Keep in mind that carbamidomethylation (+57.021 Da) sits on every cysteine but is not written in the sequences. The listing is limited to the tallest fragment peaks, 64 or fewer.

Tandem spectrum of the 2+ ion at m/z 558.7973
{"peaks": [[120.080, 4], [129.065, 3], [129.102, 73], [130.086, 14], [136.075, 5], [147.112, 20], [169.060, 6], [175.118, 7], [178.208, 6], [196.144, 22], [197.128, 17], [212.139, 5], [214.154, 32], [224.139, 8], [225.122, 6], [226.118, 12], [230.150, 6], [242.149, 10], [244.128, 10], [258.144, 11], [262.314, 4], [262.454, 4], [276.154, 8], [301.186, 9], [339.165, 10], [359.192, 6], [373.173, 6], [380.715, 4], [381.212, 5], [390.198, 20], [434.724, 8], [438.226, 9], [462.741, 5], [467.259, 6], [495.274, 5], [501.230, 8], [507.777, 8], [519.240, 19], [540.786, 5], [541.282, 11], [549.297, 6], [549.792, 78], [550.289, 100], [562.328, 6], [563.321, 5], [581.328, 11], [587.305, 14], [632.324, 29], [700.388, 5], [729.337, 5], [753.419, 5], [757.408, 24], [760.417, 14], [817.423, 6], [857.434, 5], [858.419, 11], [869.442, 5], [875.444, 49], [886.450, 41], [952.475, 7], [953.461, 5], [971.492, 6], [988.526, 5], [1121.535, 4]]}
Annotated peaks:
147.112,y1
276.154,y2
390.198,y3
519.240,y4
632.324,y5
760.417,y6
380.715,y6++
875.444,y7
438.226,y7++
988.526,y8
242.149,b2
129.102,y1-H2O
130.086,y1-NH3
258.144,y2-H2O
373.173,y3-NH3
501.230,y4-H2O
857.434,y7-H2O
858.419,y7-NH3
224.139,b2-H2O
225.122,b2-NH3
339.165,b3-H2O
467.259,b4-H2O
581.328,b5-NH3
952.475,b8-H2O
953.461,b8-NH3
214.154,a2
549.792,parent-H2O++
550.289,parent-NH3++
244.128,int. DK
First choice: QIDKIENEK
P(correct): 99%
Formula: C47H81N13O18
Precursor error: -2.0 ppm
Intensity explained: 67%
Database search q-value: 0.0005
Protein: histidine kinase (Fjoh_4574, A5FB53)
Residues: 291-299
Protein's organism: Flavobacterium johnsoniae

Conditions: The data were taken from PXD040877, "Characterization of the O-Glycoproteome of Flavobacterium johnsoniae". Source organism: Flavobacterium johnsoniae UW101. Sample conditions: strain: UW101; extract: SDS-PAGE gel bands, trypsin digest. The proteins were cleaved with trypsin. Which instrument? Orbitrap Fusion Lumos.